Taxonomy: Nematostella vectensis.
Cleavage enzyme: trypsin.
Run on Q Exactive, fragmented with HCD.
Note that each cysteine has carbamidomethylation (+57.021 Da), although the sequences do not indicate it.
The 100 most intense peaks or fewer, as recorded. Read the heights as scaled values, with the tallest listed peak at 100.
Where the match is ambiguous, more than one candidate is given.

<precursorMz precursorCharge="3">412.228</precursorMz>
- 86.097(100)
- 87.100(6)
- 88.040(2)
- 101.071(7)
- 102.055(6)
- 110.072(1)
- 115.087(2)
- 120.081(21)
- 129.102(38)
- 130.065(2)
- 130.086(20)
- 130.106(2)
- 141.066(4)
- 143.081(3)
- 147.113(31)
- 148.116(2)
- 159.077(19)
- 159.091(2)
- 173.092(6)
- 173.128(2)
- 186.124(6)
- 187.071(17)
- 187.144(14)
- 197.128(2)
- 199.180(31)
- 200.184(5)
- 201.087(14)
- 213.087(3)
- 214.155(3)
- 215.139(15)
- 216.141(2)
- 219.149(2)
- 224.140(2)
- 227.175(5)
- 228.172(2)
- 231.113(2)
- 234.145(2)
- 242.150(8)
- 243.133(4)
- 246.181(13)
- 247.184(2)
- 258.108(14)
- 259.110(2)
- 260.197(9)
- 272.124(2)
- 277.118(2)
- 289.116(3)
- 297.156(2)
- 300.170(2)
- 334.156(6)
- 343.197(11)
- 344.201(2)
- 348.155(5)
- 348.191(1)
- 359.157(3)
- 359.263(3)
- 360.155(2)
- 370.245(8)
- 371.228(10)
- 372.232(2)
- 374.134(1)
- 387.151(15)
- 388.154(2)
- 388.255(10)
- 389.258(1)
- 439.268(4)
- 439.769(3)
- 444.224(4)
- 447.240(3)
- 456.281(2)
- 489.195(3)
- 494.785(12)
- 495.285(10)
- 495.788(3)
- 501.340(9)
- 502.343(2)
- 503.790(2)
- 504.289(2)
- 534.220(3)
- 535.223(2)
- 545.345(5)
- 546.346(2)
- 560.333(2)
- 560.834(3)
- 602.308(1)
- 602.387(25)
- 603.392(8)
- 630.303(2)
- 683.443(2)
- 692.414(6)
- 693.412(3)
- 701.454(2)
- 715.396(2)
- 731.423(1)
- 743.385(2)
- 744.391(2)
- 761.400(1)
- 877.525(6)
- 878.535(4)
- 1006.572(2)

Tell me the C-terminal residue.
K, that is, lysine.

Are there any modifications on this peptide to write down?
No modifications to list.

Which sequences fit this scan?
DAAEFVTIQLK (99%)

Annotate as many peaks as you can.
imm L/I 86.10
y1-H2O 129.10
y1 147.11
y5 602.39
imm F 120.08
y1-NH3 130.09
a2 159.08
b2 187.07
b4 387.15
int. TI 215.14
b3 258.11
int. AE 201.09
int. TI-CO 187.14
int. TIQ 343.20
y3-NH3 371.23
y3 388.26
y4 501.34
y2 260.20
y3-H2O 370.25
int. IQ 242.15
y5 13C 603.39
imm Q 101.07
imm L/I 13C 87.10
imm E 102.06
int. AE-CO 173.09
int. AEF 348.16
b5 534.22
int. IQ-CO 214.16
int. AA 143.08
a4 359.16
y1 13C 148.12
a1 88.04
y1-H2O 13C 130.11
int. TIQ 13C 344.20
b4 13C 388.15
int. EF-H2O 259.11
int. TIQL 456.28
int. TI-H2O 197.13
y4 13C 502.34
int. EF 277.12
y6-H2O 683.44
int. AA-CO 115.09
int. AAE 272.12
b5 13C 535.22
y6 701.45
y3-NH3 13C 372.23
int. TI 13C 216.14
y3 13C 389.26
int. FVT 348.19

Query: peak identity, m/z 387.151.
m/z 387.151 is identified as b4, representing the first 4 residues (DAAE), charge 1+.